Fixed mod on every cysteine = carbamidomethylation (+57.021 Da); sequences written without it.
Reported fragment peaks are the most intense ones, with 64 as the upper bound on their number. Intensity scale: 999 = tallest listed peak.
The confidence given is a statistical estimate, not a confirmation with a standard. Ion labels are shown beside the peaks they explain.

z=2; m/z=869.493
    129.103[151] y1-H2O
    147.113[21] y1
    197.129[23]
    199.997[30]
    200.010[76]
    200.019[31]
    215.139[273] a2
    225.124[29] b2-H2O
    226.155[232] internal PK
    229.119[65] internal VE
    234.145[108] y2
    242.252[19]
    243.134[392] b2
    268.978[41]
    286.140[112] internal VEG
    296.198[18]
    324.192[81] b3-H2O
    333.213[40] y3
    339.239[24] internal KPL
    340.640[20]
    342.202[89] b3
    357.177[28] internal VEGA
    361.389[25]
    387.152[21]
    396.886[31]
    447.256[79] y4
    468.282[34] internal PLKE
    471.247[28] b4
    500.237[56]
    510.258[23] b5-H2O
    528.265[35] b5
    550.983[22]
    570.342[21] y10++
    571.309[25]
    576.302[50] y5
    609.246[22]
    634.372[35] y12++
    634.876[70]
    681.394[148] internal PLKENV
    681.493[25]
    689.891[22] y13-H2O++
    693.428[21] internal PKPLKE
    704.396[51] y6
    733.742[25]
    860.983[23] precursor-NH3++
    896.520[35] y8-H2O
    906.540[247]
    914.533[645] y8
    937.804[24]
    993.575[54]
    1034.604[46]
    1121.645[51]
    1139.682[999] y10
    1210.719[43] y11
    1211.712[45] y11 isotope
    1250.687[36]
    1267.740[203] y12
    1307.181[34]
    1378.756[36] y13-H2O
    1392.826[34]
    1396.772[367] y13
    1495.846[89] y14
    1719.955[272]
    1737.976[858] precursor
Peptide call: ELVEGAPKPLKENVSK (confidence 0.99)
Mods: none; Formula: C77H132N20O25; Theoretical neutral mass: 1736.9672 Da; Share of listed intensity explained: 80%; From protein: Large ribosomal subunit protein bL12 (rplL, A0A0B7GZL7); Residues: 94-109; Observed mass: 1736.971 Da; Stretches of unproven order: E1-L2, P7-K8, P9-L10

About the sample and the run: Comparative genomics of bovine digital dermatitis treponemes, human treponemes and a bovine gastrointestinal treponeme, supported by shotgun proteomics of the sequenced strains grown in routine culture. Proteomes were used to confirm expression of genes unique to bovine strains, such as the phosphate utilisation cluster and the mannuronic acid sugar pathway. Conditions of this sample: organism: Treponema phagedenis; material: cell pellet. The sample was digested using trypsin. Measurements were performed with Q Exactive as the instrument.